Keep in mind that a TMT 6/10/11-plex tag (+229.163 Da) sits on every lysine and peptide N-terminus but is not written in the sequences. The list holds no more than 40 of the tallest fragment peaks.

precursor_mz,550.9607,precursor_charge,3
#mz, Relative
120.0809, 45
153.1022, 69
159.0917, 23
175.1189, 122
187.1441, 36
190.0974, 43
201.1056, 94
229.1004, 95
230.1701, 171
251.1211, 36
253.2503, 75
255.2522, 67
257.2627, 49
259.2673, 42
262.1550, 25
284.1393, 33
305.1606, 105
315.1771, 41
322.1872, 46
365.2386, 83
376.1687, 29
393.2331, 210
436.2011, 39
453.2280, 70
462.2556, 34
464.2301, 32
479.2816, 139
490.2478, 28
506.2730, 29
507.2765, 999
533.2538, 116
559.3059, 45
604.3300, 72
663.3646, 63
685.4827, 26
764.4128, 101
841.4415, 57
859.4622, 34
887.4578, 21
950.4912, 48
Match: YNPPWTIPMFR
Reliability: 99%
Mods: only the fixed ones; Monoisotopic mass: 1649.8591 Da; Error: +0.7 ppm; Share of listed intensity explained: 80%; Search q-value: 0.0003
Ions assigned: 175.1189 -> y(1), 322.1872 -> y(2), 453.2280 -> y(3), 663.3646 -> y(5), 764.4128 -> y(6), 950.4912 -> y(7), 393.2331 -> b(1), 507.2765 -> b(2), 604.3300 -> b(3), 887.4578 -> b(5), 305.1606 -> y(2)-NH3, 436.2011 -> y(3)-NH3, 533.2538 -> y(4)-NH3, 490.2478 -> b(2)-NH3, 365.2386 -> a(1), 479.2816 -> a(2), 859.4622 -> a(5), 201.1056 -> PM-CO internal, 229.1004 -> PM internal, 284.1393 -> PW internal, 376.1687 -> PMF internal, 120.0809 -> imm. F, 159.0917 -> imm. W, 230.1701 -> tag ion

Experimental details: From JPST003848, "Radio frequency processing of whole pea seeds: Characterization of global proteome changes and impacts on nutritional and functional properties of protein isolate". Species of origin: Lathyrus oleraceus subsp. oleraceus. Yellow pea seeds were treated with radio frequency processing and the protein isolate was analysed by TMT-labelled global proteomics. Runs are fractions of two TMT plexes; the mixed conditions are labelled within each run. Recorded for this sample: material: seed protein isolate. The sample was digested using trypsin. Acquired on Q Exactive.